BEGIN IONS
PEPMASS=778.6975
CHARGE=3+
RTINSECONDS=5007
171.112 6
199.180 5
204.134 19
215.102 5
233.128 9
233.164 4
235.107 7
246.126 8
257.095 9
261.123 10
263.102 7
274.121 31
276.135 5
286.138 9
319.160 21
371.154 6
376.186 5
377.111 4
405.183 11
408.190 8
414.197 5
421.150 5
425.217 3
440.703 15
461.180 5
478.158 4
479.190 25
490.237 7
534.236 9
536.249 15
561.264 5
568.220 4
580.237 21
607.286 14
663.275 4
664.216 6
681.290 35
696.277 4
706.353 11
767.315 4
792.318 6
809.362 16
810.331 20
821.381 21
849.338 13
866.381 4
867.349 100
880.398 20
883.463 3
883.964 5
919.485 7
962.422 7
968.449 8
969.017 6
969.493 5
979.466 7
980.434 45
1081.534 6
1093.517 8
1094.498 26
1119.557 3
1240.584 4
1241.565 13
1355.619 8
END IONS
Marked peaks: 204.134: y2 +GK, 319.160: y3 +D, 479.190: y4 +C(cam), 580.237: y5 +T, 681.290: y6 +T, 810.331: y7 +E, 867.349: y8 +G, 980.434: y9 +I, 1093.517: y10 +L, 1240.584: y11 +F, 1355.619: y12 +D, 274.121: b2 +IC(cam), 534.236: b4 +PY, 809.362: b6 +FQ, 880.398: b7 +A, 979.466: b8 +V, 1094.498: b9 +D, 1241.565: b10 +F, 461.180: y4-H2O, 663.275: y6-H2O, 792.318: y7-H2O, 849.338: y8-H2O, 962.422: y9-H2O, 246.126: a2, 171.112: int. AV, 215.102: int. VD, 233.128: int. PY-CO, 235.107: int. DF-CO, 261.123: int. PY, 263.102: int. DF, 276.135: int. FQ, 286.138: int. AVD, 376.186: int. DFL, 377.111: int. TC(cam)D, 408.190: int. PYF, 414.197: int. QAVD, 421.150: int. C(cam)PY, 478.158: int. TTC(cam)D, 536.249: int. PYFQ, 568.220: int. C(cam)PYF, 607.286: int. PYFQA, 706.353: int. PYFQAV
Putative peptide: IC(cam)PYFQAVDFLIGETTC(cam)DGK (0.99)
Elemental formula: C104H156N24O33S2 | Monoisotopic mass: 2333.0708 Da | Matched intensity: 80% | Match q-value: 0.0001 | Measured neutral mass: 2333.071 Da

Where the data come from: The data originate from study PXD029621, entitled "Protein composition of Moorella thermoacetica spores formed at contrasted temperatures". Sampled organism(s): Moorella thermoacetica ATCC 39073. Digestion: trypsin. Instrument: Exactive Plus, HCD.